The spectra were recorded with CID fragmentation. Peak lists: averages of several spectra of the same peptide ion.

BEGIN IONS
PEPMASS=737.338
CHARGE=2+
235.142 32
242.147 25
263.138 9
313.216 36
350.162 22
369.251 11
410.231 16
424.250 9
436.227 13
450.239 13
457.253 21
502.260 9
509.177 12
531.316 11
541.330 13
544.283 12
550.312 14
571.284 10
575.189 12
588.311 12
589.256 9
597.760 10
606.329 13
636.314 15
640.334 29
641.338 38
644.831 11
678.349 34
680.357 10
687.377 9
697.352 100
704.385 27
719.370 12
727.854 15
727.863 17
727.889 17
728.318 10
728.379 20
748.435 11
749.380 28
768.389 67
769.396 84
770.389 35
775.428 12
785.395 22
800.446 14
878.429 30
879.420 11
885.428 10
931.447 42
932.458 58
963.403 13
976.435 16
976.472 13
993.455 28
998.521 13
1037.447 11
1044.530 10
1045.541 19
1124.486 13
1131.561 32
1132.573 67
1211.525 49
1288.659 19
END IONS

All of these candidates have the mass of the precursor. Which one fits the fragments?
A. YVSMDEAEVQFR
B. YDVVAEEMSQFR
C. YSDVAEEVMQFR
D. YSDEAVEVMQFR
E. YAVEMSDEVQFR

A, peptide YVSMDEAEVQFR.

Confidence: 99%
Interpreted peaks:
mz,ion
235.142,a2
263.138,b2
350.162,b3
450.239,y3
597.760,y10-NH3^2
678.349,y5
728.318,prec-H2O^2
749.380,y6
878.429,y7
879.420,y7+i
976.435,y8-NH3
993.455,y8
1124.486,y9
1211.525,y10